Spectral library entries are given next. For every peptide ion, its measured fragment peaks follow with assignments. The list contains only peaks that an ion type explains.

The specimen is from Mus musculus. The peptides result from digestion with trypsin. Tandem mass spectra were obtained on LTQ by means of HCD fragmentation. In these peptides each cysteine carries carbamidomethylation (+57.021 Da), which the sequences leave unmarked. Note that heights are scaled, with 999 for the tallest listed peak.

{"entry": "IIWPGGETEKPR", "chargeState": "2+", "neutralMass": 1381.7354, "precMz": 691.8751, "ions": [[970.494,999,"y9+"],[159.092,612,"imm(W)"],[485.751,528,"y9++"],[578.791,233,"y10++"],[570.277,215,"y10-NH3++"],[873.442,203,"y8+"],[199.180,184,"a2+"],[1156.574,155,"y10+"],[227.175,130,"b2+"],[630.356,84,"y5+"],[272.171,69,"y2+"],[816.420,69,"y7+"],[400.266,60,"y3+"],[437.224,42,"y8++"],[413.254,35,"b3+"],[953.469,30,"y9-NH3+"],[476.746,27,"y9-H2O++"],[175.119,23,"y1+"],[341.144,22,"PGGE internal"],[529.310,20,"y4+"],[155.081,19,"PG internal"],[952.487,19,"y9-H2O+"],[408.714,17,"y7++"],[256.144,17,"WP-CO internal"],[300.170,16,"IW internal"],[284.139,14,"WP internal"],[759.399,14,"y6+"],[255.145,12,"y2-NH3+"],[571.237,12,"PGGETE internal"],[569.784,11,"y10-H2O++"],[1138.567,11,"y10-H2O+"]]}
Chance of being right: 0.99

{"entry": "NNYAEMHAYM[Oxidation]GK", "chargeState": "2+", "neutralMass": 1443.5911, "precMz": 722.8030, "ions": [[229.093,999,"b2+"],[392.157,533,"b3+"],[1053.450,458,"y9+"],[136.076,455,"imm(Y)"],[989.452,450,"y9-CH4SO+"],[212.067,417,"b2-NH3+"],[585.270,288,"y5+"],[982.412,288,"y8+"],[853.370,273,"y7+"],[918.414,269,"y8-CH4SO+"],[514.233,265,"y4+"],[789.372,244,"y7-CH4SO+"],[658.331,219,"y6-CH4SO+"],[375.130,216,"b3-NH3+"],[204.134,213,"y2+"],[1152.515,196,"y10-CH4SO+"],[1216.512,196,"y10+"],[521.272,195,"y5-CH4SO+"],[351.170,166,"y3+"],[450.235,156,"y4-CH4SO+"],[608.761,147,"y10++"],[287.172,117,"y3-CH4SO+"],[931.374,107,"b8+"],[201.098,106,"a2+"],[250.119,106,"NY-CO internal"],[446.167,96,"b4-NH3+"],[714.290,94,"precursor-NH3++"],[463.194,93,"b4+"],[469.187,92,"AEMH internal"],[964.404,90,"y8-H2O+"],[576.761,87,"y10-CH4SO++"],[690.804,84,"precursor-CH4SO++"],[592.238,68,"b5+"],[575.209,64,"b5-NH3+"],[860.338,62,"b7+"],[147.113,61,"y1+"],[278.114,57,"NY internal"],[235.108,57,"YA internal"],[665.780,57,"y11++"],[1094.439,54,"b9+"],[207.113,53,"YA-CO internal"],[130.087,50,"y1-NH3+"],[211.083,48,"b2-H2O+"],[832.339,48,"a7+"],[186.124,47,"y2-H2O+"]]}
Chance of being right: 0.99